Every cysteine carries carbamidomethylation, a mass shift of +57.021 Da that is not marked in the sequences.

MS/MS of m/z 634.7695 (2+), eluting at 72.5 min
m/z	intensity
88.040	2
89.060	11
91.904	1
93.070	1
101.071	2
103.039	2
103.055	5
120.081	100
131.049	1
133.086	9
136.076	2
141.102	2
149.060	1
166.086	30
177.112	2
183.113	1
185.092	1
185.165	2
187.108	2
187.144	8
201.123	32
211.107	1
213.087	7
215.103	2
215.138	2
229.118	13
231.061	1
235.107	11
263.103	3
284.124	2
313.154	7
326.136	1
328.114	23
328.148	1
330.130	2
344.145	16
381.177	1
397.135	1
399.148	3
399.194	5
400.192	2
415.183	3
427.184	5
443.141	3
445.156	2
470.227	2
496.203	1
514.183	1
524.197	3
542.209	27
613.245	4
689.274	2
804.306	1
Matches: {"DLDAPDDVDFF": "99%"}
Mods: none
Formula: C57H77N11O22
Calculated monoisotopic mass: 1267.5245 Da
Matched intensity: 79%
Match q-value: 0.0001
Measured neutral mass: 1267.524 Da
Peak identities:
88.040	2	a1
89.060	11	unassigned
91.904	1	unassigned
93.070	1	unassigned
101.071	2	unassigned
103.039	2	unassigned
103.055	5	unassigned
120.081	100	F immonium
131.049	1	unassigned
133.086	9	unassigned
136.076	2	unassigned
141.102	2	unassigned
149.060	1	unassigned
166.086	30	y1
177.112	2	unassigned
183.113	1	unassigned
185.092	1	internal-PD-CO
185.165	2	unassigned
187.108	2	internal-DV-CO
187.144	8	unassigned
201.123	32	a2
211.107	1	b2-H2O
213.087	7	internal-PD
215.103	2	internal-DV
215.138	2	unassigned
229.118	13	b2
231.061	1	internal-DD
235.107	11	internal-DF-CO
263.103	3	internal-DF
284.124	2	internal-DAP
313.154	7	y2
326.136	1	b3-H2O
328.114	23	internal-PDD
328.148	1	unassigned
330.130	2	internal-DDV
344.145	16	b3
381.177	1	unassigned
397.135	1	unassigned
399.148	3	internal-DAPD
399.194	5	unassigned
400.192	2	unassigned
415.183	3	b4
427.184	5	internal-PDDV
443.141	3	unassigned
445.156	2	internal-DDVD
470.227	2	unassigned
496.203	1	unassigned
514.183	1	unassigned
524.197	3	unassigned
542.209	27	internal-PDDVD
613.245	4	unassigned
689.274	2	internal-PDDVDF
804.306	1	unassigned

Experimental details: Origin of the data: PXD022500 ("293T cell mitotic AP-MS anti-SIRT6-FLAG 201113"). The sample was taken from Homo sapiens. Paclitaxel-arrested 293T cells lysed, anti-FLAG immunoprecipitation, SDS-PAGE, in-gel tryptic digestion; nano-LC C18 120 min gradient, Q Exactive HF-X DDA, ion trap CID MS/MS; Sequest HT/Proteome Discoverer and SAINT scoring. Recorded for this sample: strain: HEK293T; material: cells; treatment: paclitaxel (mitotic arrest); time: mitosis; medium: DMEM with 10% fetal bovine serum; extract: anti-FLAG immunoprecipitation, in-gel digest. Peptides were generated by digestion with trypsin. Tandem mass spectra were obtained by HCD.